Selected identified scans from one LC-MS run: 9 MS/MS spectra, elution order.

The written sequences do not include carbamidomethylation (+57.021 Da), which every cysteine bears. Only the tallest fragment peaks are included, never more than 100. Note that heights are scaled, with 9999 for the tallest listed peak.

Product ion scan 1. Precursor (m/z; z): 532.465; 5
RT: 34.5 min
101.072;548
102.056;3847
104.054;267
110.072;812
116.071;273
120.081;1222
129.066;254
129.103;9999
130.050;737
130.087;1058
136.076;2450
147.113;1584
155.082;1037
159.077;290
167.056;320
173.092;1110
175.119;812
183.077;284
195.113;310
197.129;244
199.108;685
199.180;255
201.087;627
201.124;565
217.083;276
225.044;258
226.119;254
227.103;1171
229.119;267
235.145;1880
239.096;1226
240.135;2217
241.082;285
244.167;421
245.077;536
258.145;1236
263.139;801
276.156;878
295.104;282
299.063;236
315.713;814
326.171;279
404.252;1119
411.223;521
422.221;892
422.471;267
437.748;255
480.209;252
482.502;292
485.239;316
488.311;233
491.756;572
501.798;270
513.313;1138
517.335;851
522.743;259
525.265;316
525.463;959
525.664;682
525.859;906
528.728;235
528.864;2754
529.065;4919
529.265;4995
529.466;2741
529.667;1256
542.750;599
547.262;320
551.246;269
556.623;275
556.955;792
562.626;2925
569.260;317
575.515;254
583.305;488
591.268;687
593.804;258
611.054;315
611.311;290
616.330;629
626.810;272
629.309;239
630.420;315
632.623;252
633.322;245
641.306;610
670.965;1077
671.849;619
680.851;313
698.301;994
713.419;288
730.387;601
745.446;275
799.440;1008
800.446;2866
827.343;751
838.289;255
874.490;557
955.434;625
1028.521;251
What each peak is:
- 102.06: a1
- 129.10: y1-H2O
- 130.09: y1-NH3
- 147.11: y1
- 173.09: a2
- 183.08: b2-H2O
- 201.09: b2
- 258.15: y2-H2O
- 276.16: y2
- 315.71: y5²⁺
- 326.17: int PEV
- 404.25: y3
- 411.22: y10³⁺
- 437.75: y7²⁺
- 501.80: y8²⁺
- 517.34: y4
- 528.86: p-H2O⁵⁺
- 529.07: p-NH3⁵⁺
- 529.27: p-NH3⁵⁺+i
- 529.47: p-NH3⁵⁺+2i
- 529.67: p-NH3⁵⁺+3i
- 562.63: y14³⁺
- 569.26: b5-H2O
- 591.27: b10-H2O²⁺
- 616.33: y10²⁺
- 630.42: y5
- 671.85: y11-H2O²⁺
- 680.85: y11²⁺
- 698.30: b6-H2O
- 730.39: y12²⁺
- 745.45: y6
- 827.34: b7-H2O
- 874.49: y7
- 955.43: b8-H2O
First choice: EAEKEEEKPEVENDKEDLLKEK (very high, 99%)
Modified residues: none
Molecular formula: C112H184N28O46
Monoisotopic mass: 2657.2920 Da
Bonds covered: 13 of 21
Protein match: Nuclear receptor corepressor 2 (NCOR2, Q9Y618)
Residues whose order the peaks leave open: E1-A2, E3-K8, P9-E10, N13-D14

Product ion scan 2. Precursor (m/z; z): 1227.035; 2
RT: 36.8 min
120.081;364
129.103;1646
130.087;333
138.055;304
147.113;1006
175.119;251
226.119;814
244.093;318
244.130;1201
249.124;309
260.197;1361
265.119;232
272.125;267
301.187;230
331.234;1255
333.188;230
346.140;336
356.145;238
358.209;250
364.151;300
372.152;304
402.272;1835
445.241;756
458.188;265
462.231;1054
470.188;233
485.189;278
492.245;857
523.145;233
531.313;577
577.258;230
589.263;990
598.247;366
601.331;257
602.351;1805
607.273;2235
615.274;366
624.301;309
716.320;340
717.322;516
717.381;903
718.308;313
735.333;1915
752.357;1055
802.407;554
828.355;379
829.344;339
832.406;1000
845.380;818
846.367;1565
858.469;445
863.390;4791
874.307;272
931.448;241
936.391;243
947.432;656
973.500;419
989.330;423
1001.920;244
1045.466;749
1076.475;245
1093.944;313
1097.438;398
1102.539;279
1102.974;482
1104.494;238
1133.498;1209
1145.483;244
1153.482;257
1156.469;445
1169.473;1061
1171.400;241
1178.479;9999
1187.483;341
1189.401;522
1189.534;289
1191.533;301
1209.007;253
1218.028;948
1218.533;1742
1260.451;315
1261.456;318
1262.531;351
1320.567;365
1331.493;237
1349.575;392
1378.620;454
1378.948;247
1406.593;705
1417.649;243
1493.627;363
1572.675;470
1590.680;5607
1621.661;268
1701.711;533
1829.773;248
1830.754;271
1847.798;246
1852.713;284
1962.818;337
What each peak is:
- 120.08: immonium F
- 129.10: y1-H2O
- 130.09: y1-NH3
- 147.11: y1
- 226.12: int QP
- 244.09: int DQ
- 244.13: int DK
- 249.12: b2
- 260.20: y2
- 272.13: int AEA
- 331.23: y3
- 346.14: b3-H2O
- 364.15: b3
- 372.15: int DQQ
- 402.27: y4
- 458.19: int PSGSE
- 492.25: b4
- 531.31: y5
- 589.26: b5-H2O
- 602.35: y6
- 607.27: b5
- 717.32: b6-H2O
- 717.38: y7
- 718.31: b6-NH3
- 735.33: b6
- 832.41: y8
- 845.38: b7-H2O
- 846.37: b7-NH3
- 863.39: b7
- 947.43: y9
- 1045.47: y20²⁺
- 1076.48: y10
- 1097.44: b21²⁺
- 1102.97: y21²⁺
- 1104.49: b10
- 1133.50: y11
- 1191.53: b11
- 1218.03: p-H2O²⁺
- 1218.53: p-H2O²⁺+i
- 1262.53: y12
- 1320.57: b12
- 1349.58: y13
- 1406.59: y14
- 1493.63: y15
- 1572.68: y16-H2O
- 1590.68: y16
- 1621.66: b15
- 1701.71: y17-NH3
- 1829.77: y18-NH3
First choice: FTDKDQQPSGSEGEDDDAEAALK (very high, 99%)
Modified residues: none
Molecular formula: C100H153N27O45
Monoisotopic mass: 2452.0514 Da
Bonds covered: 21 of 22
Protein match: THUMP domain-containing protein 1 (THUMPD1, Q9NXG2)
Residues whose order the peaks leave open: F1-T2

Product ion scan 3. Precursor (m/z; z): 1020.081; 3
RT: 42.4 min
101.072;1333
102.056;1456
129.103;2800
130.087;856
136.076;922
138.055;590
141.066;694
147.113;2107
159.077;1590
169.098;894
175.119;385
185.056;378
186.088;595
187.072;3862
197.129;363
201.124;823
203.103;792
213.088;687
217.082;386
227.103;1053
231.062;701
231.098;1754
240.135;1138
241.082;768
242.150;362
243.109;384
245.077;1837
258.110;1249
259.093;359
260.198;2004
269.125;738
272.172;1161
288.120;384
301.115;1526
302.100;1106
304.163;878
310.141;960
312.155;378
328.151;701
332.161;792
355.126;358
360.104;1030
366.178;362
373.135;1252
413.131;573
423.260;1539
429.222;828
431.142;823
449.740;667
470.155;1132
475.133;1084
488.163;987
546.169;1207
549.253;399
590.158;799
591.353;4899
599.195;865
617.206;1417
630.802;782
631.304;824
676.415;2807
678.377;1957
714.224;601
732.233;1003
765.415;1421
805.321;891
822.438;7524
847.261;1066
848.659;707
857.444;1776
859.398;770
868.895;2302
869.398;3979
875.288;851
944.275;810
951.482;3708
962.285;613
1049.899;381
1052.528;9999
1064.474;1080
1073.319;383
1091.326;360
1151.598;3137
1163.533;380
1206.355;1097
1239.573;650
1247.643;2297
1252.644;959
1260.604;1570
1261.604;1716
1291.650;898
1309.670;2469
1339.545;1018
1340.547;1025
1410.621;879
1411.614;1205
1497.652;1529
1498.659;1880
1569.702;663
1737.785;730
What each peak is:
- 101.07: immonium Q
- 102.06: immonium E
- 129.10: y1-H2O
- 130.09: y1-NH3
- 136.08: immonium Y
- 147.11: y1
- 159.08: a2
- 169.10: int PA
- 186.09: int GQ
- 187.07: b2
- 201.12: int TV
- 203.10: int TE-CO
- 213.09: int TE-H2O
- 217.08: int DE-CO
- 231.06: int DD
- 231.10: int TE
- 243.11: int NQ
- 245.08: int DE
- 258.11: b3
- 260.20: y2
- 288.12: int TEG
- 301.12: int DGQ
- 302.10: int ADD
- 332.16: int PAY
- 355.13: b4-H2O
- 360.10: int DDE
- 373.14: b4
- 423.26: y3
- 431.14: int EADD
- 470.16: b5-H2O
- 475.13: int DDED
- 488.16: b5
- 591.35: y5
- 599.20: b6-H2O
- 617.21: b6
- 678.38: y6
- 714.22: b7-H2O
- 732.23: b7
- 765.42: y7
- 822.44: y8
- 847.26: b8
- 944.28: b9-H2O
- 951.48: y9
- 962.29: b9
- 1052.53: y10
- 1073.32: b10-H2O
- 1091.33: b10
- 1151.60: y11
- 1206.36: b11
- 1252.64: y12
- 1291.65: y13-H2O
- 1309.67: y13
First choice: GEADDEDDDEDGQDNQGTVTEGSSPAYLK with an M+1 precursor (high, 90%)
Modified residues: none
Molecular formula: C121H181N33O60
Monoisotopic mass: 3056.2127 Da
Bonds covered: 22 of 28
Protein match: Protein polybromo-1 (PBRM1, Q86U86)
Residues whose order the peaks leave open: G1-E2, G12-Q16, P25-A26

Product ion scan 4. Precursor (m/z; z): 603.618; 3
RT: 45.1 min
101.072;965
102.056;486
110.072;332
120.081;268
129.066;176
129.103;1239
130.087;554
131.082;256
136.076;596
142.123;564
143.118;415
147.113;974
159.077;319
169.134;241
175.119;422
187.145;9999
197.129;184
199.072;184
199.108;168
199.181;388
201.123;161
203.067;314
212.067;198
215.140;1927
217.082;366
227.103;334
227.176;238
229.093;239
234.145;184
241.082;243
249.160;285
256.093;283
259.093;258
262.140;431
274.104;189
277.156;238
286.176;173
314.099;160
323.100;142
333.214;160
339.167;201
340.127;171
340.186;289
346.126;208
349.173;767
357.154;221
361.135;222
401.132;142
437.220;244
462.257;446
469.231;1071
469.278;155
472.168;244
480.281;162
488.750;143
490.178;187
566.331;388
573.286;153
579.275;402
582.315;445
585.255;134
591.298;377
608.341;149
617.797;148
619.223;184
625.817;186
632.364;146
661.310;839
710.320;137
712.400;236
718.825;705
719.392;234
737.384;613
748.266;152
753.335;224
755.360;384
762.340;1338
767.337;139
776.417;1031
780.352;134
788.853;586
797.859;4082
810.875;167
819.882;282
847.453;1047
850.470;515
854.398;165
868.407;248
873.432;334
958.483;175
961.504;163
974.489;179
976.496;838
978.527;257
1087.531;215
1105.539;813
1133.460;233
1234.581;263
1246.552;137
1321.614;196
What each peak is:
- 101.07: int AG-CO
- 102.06: immonium E
- 129.07: int AG
- 129.10: y1-H2O
- 130.09: y1-NH3
- 131.08: int AS-CO
- 147.11: y1
- 159.08: int AS
- 187.15: a2
- 197.13: b2-H2O
- 199.07: int SE-H2O
- 201.12: int LS
- 203.07: int SD
- 215.14: b2
- 217.08: int SE
- 241.08: int EE-H2O
- 256.09: int ASD-H2O
- 259.09: int EE
- 262.14: y2
- 274.10: int ASD
- 286.18: b3
- 346.13: int SEE
- 349.17: y3
- 361.14: int ASDS
- 462.26: y4
- 488.75: y9²⁺
- 573.29: y5-H2O
- 591.30: y5
- 617.80: y11²⁺
- 661.31: y12²⁺
- 718.83: y13²⁺
- 719.39: y6
- 753.34: y14-H2O²⁺
- 762.34: y14²⁺
- 776.42: y7
- 788.85: y15-H2O²⁺
- 797.86: y15²⁺
- 847.45: y8
- 854.40: y16²⁺
- 958.48: y9-H2O
- 976.50: y9
- 1087.53: y10-H2O
- 1105.54: y10
- 1234.58: y11
- 1321.61: y12
First choice: TIASDSEEEAGKELSDK (very high, 99%)
Modified residues: none
Molecular formula: C73H121N19O34
Monoisotopic mass: 1807.8323 Da
Bonds covered: 16 of 16
Protein match: Protein IWS1 homolog (IWS1, Q96ST2)
Residues whose order the peaks leave open: none

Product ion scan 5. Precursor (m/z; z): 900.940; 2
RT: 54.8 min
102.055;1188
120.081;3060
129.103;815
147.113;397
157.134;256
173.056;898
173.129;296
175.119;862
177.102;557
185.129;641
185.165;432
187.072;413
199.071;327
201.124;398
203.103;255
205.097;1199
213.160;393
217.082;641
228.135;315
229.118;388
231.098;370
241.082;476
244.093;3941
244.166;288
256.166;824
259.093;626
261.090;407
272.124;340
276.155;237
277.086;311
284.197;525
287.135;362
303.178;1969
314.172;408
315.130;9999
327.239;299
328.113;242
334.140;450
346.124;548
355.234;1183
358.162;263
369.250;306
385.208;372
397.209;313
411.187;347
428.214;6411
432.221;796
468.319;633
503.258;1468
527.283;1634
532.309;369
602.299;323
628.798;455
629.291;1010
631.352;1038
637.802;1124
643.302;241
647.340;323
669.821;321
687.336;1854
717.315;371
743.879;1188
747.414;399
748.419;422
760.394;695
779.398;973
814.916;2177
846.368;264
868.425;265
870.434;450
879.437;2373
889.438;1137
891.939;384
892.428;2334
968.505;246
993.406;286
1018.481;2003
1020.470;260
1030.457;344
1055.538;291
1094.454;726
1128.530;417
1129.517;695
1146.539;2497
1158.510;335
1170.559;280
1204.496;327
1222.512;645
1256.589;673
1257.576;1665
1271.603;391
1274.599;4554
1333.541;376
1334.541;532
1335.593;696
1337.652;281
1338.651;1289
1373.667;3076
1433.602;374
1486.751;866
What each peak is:
- 102.06: immonium E
- 157.13: int AL-CO
- 173.06: b1
- 175.12: y1
- 185.13: int AL
- 185.17: int LV-CO
- 213.16: int LV
- 228.14: int VQ
- 231.10: int EE-CO
- 241.08: int EE-H2O
- 244.09: b2
- 256.17: int AAL
- 259.09: int EE
- 284.20: int ALV
- 287.14: a3
- 303.18: y2
- 315.13: b3
- 355.23: int AALV
- 428.21: b4
- 432.22: y3
- 503.26: y4
- 527.28: b5
- 628.80: y10-H2O²⁺
- 629.29: y10-NH3²⁺
- 631.35: y5
- 637.80: y10²⁺
- 687.34: y11²⁺
- 743.88: y12²⁺
- 760.39: y6
- 779.40: y13²⁺
- 814.92: y14²⁺
- 889.44: y7
- 891.94: p-H2O²⁺
- 892.43: p-NH3²⁺
- 1018.48: y8
- 1128.53: y9-H2O
- 1129.52: y9-NH3
- 1146.54: y9
- 1256.59: y10-H2O
- 1257.58: y10-NH3
- 1274.60: y10
- 1373.67: y11
- 1486.75: y12
First choice: (+43.01)-EAALVQQEEEKAEQR (very high, 99%)
Modified residues: carbamylation on the N-terminus
Molecular formula: C73H121N23O30
Monoisotopic mass: 1799.8650 Da
Bonds covered: 14 of 14
Protein match: Spliceosome associated factor 3, U4/U6 recycling protein (SART3, Q15020)
Residues whose order the peaks leave open: none

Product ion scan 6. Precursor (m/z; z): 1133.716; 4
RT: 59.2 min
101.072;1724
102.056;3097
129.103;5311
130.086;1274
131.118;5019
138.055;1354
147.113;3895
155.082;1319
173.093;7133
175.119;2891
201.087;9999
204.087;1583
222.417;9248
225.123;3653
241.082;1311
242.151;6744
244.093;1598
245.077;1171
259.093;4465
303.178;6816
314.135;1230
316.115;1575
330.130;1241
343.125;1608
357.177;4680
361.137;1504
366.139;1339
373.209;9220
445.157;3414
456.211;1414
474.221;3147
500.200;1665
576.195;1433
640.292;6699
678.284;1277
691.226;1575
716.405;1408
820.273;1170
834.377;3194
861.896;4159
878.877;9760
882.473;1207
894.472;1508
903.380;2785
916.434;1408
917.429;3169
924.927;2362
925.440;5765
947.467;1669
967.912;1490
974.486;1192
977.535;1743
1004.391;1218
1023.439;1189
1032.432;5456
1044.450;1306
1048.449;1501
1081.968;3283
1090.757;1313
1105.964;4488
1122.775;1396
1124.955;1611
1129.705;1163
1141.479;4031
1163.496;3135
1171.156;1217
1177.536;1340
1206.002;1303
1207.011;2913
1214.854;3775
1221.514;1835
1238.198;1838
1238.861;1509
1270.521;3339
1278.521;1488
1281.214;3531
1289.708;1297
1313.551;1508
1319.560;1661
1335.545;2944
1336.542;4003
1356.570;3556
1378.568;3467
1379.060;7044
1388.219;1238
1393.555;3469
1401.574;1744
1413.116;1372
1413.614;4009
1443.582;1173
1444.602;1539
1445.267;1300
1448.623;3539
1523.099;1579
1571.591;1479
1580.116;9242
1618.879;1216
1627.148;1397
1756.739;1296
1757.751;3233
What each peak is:
- 101.07: immonium Q
- 102.06: immonium E
- 129.10: y1-H2O
- 130.09: y1-NH3
- 147.11: y1
- 173.09: a2
- 201.09: b2
- 316.12: int DEA
- 330.13: b3
- 373.21: y3
- 445.16: b4
- 576.20: b5
- 640.29: y10²⁺
- 691.23: b6
- 820.27: b7
- 861.90: y14²⁺
- 1004.39: b9
- 1048.45: y17²⁺
- 1105.96: y18²⁺
- 1141.48: y19²⁺
- 1206.00: y20²⁺
- 1270.52: y21²⁺
- 1378.57: y23²⁺
- 1379.06: y23²⁺+i
- 1627.15: y28-NH3²⁺
First choice: AEEDMDEAIEKGEAEQSEEEADEEDKAEDAREEEYEPEK with an M+1 precursor (high, 90%)
Modified residues: none
Molecular formula: C182H276N46O87S
Monoisotopic mass: 4529.8308 Da
Bonds covered: 17 of 38
Protein match: Microtubule-associated protein 1B (MAP1B, P46821)
Residues whose order the peaks leave open: A1-E2, A8-I9, E10-Q16, S17-E18, E23-D25, K26-D29, A30-E36, P37-E38

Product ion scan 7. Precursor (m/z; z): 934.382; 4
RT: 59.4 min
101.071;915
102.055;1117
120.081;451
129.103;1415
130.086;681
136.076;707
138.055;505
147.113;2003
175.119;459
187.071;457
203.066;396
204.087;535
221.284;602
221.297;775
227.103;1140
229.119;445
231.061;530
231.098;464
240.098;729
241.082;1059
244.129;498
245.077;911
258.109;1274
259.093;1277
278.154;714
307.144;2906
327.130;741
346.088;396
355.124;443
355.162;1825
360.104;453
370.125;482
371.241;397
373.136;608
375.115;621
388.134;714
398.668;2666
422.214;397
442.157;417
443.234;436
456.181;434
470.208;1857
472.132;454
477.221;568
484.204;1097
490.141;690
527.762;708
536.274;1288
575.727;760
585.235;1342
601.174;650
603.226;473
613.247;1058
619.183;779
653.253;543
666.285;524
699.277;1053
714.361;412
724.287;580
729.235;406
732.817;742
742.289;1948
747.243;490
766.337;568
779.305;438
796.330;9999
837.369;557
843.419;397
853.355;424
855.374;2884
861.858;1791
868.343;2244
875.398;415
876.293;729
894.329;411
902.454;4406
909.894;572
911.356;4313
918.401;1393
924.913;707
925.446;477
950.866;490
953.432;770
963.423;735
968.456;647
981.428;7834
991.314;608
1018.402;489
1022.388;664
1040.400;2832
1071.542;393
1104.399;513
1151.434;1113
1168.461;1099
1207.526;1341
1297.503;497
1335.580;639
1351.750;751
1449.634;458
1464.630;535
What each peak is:
- 101.07: immonium Q
- 102.06: immonium E
- 129.10: y1-H2O
- 130.09: y1-NH3
- 136.08: immonium Y
- 147.11: y1
- 203.07: int SD
- 227.10: int PE
- 229.12: int DL
- 231.06: int DD
- 231.10: int EE-CO
- 240.10: int EQ-H2O
- 241.08: int EE-H2O
- 245.08: int DE
- 258.11: int EQ
- 259.09: int EE
- 307.14: y2
- 327.13: int DPN
- 346.09: int DDD
- 355.12: int DEQ-H2O
- 355.16: int PEQ
- 360.10: int DDE
- 370.13: int EEE-H2O
- 373.14: int DEQ
- 375.12: int GSDD
- 388.13: int EEE
- 398.67: y6²⁺
- 442.16: int DPND
- 456.18: y7²⁺
- 470.21: y3
- 484.20: int PEQE
- 575.73: y9-H2O²⁺
- 585.24: y4
- 613.25: int PEQEE
- 653.25: int PHSESD
- 666.29: b7
- 699.28: y5
- 732.82: b14²⁺
- 742.29: int PEQEEE
- 779.31: y6-NH3
- 796.33: y6
- 861.86: b16²⁺
- 868.34: b9
- 894.33: y7-NH3
- 909.89: b17-NH3²⁺
- 911.36: y7
- 918.40: b17²⁺
- 953.43: a10
- 963.42: b10-H2O
- 981.43: b10
- 1022.39: y8-H2O
- 1040.40: y8
- 1151.43: y9-NH3
- 1168.46: y9
- 1207.53: b12
- 1297.50: y10
- 1335.58: b13
- 1464.63: b14
First choice: GSAPHSESDLPEQEEEILGSDDDEQEDPNDYCK (very high, 99%)
Modified residues: only the fixed ones
Molecular formula: C151H224N40O69S
Monoisotopic mass: 3733.4969 Da
Bonds covered: 18 of 32
Protein match: SRSF protein kinase 1 (SRPK1, Q96SB4)
Residues whose order the peaks leave open: G1-E7, S8-D9, P11-E12, L18-D23

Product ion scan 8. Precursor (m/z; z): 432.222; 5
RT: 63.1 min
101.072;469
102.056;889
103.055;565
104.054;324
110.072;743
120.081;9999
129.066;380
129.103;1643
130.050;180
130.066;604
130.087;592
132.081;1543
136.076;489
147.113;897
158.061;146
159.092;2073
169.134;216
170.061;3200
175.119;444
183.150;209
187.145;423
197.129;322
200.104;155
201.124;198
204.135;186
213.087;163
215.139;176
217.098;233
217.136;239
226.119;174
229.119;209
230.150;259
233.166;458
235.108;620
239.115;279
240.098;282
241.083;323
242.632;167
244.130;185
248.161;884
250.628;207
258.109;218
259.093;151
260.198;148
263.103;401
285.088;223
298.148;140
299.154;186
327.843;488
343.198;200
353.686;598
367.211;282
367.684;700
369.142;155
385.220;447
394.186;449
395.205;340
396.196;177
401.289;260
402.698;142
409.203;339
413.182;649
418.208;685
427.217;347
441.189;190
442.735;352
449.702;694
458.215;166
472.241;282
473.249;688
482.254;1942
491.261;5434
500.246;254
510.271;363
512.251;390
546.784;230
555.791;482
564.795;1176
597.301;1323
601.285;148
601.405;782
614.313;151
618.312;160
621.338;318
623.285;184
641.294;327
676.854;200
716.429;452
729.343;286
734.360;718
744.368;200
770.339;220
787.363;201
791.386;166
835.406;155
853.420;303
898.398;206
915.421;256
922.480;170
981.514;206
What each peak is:
- 101.07: immonium Q
- 102.06: immonium E
- 110.07: immonium H
- 120.08: immonium F
- 129.10: y1-H2O
- 130.09: y1-NH3
- 147.11: y1
- 159.09: immonium W
- 201.12: int VE-CO
- 229.12: int VE
- 230.15: y2-H2O
- 239.12: int HT
- 240.10: int EQ-H2O
- 241.08: int EE-H2O
- 244.13: int DK
- 248.16: y2
- 250.63: y4²⁺
- 258.11: int EQ
- 259.09: int EE
- 327.84: y8³⁺
- 343.20: int DKV
- 367.21: y3-H2O
- 385.22: y3
- 394.19: b6²⁺
- 413.18: b3-NH3
- 442.74: y7²⁺
- 449.70: b7-NH3²⁺
- 458.22: b7²⁺
- 472.24: int DKVE
- 482.25: y8-H2O²⁺
- 491.26: y8²⁺
- 500.25: y4
- 512.25: b4-NH3
- 555.79: y9-H2O²⁺
- 564.80: y9²⁺
- 597.30: int PLRDD
- 621.34: y10²⁺
- 641.29: b5-NH3
- 676.85: y11-NH3²⁺
- 734.36: int PLRDDH
- 770.34: b6-NH3
- 787.36: b6
- 898.40: b7-NH3
- 915.42: b7
- 981.51: y8
First choice: WDKVEEQLFPLRDDHTK with an M+1 precursor (high, 90%)
Modified residues: none
Molecular formula: C97H146N26O30
Monoisotopic mass: 2155.0698 Da
Bonds covered: 9 of 16
Protein match: RNA polymerase II subunit A C-terminal domain phosphatase (CTDP1, Q9Y5B0)
Residues whose order the peaks leave open: W1-E6, L11-D13

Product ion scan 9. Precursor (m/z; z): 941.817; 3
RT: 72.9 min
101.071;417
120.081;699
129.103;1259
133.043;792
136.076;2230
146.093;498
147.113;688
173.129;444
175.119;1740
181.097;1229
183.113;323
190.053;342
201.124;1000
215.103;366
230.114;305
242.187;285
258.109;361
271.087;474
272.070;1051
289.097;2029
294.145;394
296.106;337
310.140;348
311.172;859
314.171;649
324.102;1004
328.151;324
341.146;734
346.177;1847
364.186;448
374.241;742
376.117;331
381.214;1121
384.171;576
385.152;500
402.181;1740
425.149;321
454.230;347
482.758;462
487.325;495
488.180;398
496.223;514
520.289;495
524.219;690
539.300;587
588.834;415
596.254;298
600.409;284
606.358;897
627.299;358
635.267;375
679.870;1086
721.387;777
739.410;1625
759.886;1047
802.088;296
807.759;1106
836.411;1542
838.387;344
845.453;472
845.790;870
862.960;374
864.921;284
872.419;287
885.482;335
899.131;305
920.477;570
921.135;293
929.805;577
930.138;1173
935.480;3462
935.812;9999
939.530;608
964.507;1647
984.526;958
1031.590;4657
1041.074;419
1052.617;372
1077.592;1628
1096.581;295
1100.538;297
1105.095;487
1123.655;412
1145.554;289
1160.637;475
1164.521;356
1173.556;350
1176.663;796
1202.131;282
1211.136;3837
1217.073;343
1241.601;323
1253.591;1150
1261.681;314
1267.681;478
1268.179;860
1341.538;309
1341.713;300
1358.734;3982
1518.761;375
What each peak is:
- 101.07: a1
- 120.08: immonium F
- 133.04: immonium C(cam)
- 175.12: y1
- 242.19: int LK
- 271.09: b2-H2O
- 272.07: b2-NH3
- 289.10: b2
- 341.15: int PDQ
- 384.17: b3-H2O
- 385.15: b3-NH3
- 402.18: b3
- 454.23: int LPDQ
- 482.76: y8²⁺
- 539.30: y9²⁺
- 588.83: y10²⁺
- 596.25: b5-H2O
- 606.36: y5
- 679.87: y12-NH3²⁺
- 721.39: y6
- 807.76: y21³⁺
- 836.41: y7
- 845.45: y22³⁺
- 845.79: y22³⁺+i
- 862.96: y15²⁺
- 864.92: b15-NH3²⁺
- 920.48: y16²⁺
- 935.48: p-H2O³⁺
- 935.81: p-NH3³⁺
- 964.51: y8
- 984.53: y17²⁺
- 1041.07: y18²⁺
- 1077.59: y9
- 1096.58: y19-NH3²⁺
- 1100.54: b19-NH3²⁺
- 1105.10: y19²⁺
- 1176.66: y10
- 1202.13: y21-H2O²⁺
- 1211.14: y21²⁺
- 1267.68: y22²⁺
- 1268.18: y22²⁺+i
- 1358.73: y12-NH3
First choice: QCLPDQLKDTTFAQVLKDDTTTKR with an M+1 precursor (high, 90%)
Modified residues: only the fixed ones
Molecular formula: C120H200N34O42S
Monoisotopic mass: 2821.4280 Da
Bonds covered: 14 of 23
Protein match: CCR4-NOT transcription complex subunit 9 (CNOT9, Q92600)
Residues whose order the peaks leave open: Q1-C2, P4-D5, T10-Q14, T20-K23

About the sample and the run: Species of origin: Homo sapiens. Sample details: material: bladder tissue; method: LC-MS/MS, Q Exactive HF. enzyme=trypsin. Note that fragmentation was by HCD.